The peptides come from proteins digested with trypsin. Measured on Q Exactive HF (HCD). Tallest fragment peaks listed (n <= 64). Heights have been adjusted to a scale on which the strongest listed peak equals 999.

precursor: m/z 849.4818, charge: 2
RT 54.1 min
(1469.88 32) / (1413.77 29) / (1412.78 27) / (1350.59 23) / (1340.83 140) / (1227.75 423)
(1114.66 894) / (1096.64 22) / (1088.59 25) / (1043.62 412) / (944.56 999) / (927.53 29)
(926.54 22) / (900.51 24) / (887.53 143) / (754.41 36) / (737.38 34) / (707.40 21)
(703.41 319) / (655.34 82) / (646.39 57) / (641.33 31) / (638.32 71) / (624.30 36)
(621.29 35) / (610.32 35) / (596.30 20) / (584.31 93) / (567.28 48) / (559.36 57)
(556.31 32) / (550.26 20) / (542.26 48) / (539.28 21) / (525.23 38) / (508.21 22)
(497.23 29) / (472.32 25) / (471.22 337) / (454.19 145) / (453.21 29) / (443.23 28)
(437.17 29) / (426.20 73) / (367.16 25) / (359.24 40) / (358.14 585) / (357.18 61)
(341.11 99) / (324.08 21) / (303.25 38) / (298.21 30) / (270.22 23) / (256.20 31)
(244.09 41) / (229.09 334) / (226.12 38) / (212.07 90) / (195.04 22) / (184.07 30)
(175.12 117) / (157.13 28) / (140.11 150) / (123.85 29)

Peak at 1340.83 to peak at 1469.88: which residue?
The match is glutamate (E): gap 129.05, residue mass 129.04.

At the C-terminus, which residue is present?
Arginine, symbol R.

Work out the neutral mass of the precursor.
By the relation M = (m/z − 1.00728) × 2, M is 1696.949 Da.

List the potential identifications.
* NNELIAVGK[Propionyl]GSSLK[Propionyl]R - 0.90

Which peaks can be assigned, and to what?
175.12 = y1 | 212.07 = b2-NH3 | 229.09 = b2 | 244.09 = int(NE) | 270.22 = int(LK[Propionyl]-CO) | 298.21 = int(LK[Propionyl]) | 341.11 = b3-NH3 | 357.18 = int(NEL) | 358.14 = b3 | 359.24 = y2 | 443.23 = a4 | 453.21 = b4-H2O | 454.19 = b4-NH3 | 471.22 = b4 | 472.32 = y3 | 556.31 = a5 | 559.36 = y4 | 567.28 = b5-NH3 | 584.31 = b5 | 638.32 = b6-NH3 | 646.39 = y5 | 655.34 = b6 | 703.41 = y6 | 737.38 = b7-NH3 | 754.41 = b7 | 887.53 = y7 | 926.54 = y8-H2O | 927.53 = y8-NH3 | 944.56 = y8 | 1043.62 = y9 | 1114.66 = y10 | 1227.75 = y11 | 1340.83 = y12 | 1469.88 = y13

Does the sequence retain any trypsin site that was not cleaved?
Count: 0.

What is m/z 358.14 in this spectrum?
The m/z 358.14 peak is b3, meaning the first 3 residues (NNE), charge 1+.

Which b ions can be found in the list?
b2, b3, b4, b5, b6 and b7.